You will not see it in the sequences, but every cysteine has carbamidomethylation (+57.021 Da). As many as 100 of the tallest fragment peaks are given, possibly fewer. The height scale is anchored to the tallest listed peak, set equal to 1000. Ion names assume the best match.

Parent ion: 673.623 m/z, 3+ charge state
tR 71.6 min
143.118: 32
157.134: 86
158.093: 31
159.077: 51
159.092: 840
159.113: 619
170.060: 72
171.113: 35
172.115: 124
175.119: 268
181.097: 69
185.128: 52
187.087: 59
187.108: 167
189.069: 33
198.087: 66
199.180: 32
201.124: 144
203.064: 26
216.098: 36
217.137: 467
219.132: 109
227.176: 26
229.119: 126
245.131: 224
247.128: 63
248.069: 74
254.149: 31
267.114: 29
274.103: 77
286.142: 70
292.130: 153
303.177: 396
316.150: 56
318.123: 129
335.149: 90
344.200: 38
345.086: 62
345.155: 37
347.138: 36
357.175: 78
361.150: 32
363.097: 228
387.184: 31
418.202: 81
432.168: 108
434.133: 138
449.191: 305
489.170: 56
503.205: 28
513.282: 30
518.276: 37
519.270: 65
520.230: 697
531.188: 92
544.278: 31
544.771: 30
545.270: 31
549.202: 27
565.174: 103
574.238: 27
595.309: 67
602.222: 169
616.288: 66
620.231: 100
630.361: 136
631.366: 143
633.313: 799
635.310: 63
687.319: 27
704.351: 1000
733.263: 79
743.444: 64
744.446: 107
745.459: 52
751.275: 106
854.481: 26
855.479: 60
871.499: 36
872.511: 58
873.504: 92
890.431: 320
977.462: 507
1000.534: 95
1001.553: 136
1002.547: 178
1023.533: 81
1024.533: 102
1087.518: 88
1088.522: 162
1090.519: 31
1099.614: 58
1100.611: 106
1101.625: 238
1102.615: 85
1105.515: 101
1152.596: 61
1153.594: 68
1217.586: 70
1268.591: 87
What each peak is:
y6+: 704.351
W immonium: 159.092
y5+: 633.313
y4+: 520.230
a2+: 159.113
y8+: 977.462
y7+: 890.431
y3+: 449.191
y1+: 175.119
internal CSD: 363.097
b6-H2O+: 602.222
b2+: 187.108
internal YQ: 292.130
internal CSDA: 434.133
y2-NH3+: 318.123
y3-NH3+: 432.168
b7+: 751.275
y9+: 1105.515
b6+: 620.231
b5-H2O+: 531.188
y2+: 335.149
y9-H2O+: 1087.518
y10+: 1268.591
internal AL-CO: 157.134
b7-H2O+: 733.263
internal SDA: 274.103
internal CS: 248.069
y5-NH3+: 616.288
internal QS-H2O: 198.087
internal CSD-H2O: 345.086
internal AL: 185.128
internal SWA: 345.155
internal QS: 216.098
b3+: 347.138
y1-NH3+: 158.093
y4-NH3+: 503.205
b5+: 549.202
y6-NH3+: 687.319
internal SD: 203.064
Assignment: SVCSDAMYQSWALANCR
Chance of being right: 0.99
Modifications: only the fixed ones; Molecular formula: C83H127N25O28S3; Calculated mass: 2017.8445 Da; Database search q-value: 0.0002; Protein match: Uncharacterized protein (DPMN_176533, A0A9D4EAB5); Location: 100-116; Protein's organism: Dreissena polymorpha; Measured neutral mass: 2017.847 Da; Residues whose order the peaks leave open: S1-V2, S4-D5

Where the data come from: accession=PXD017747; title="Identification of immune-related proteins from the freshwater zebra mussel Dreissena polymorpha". The origin of the sample is Dreissena polymorpha. The sample was digested using trypsin. Instrument: Q Exactive HF.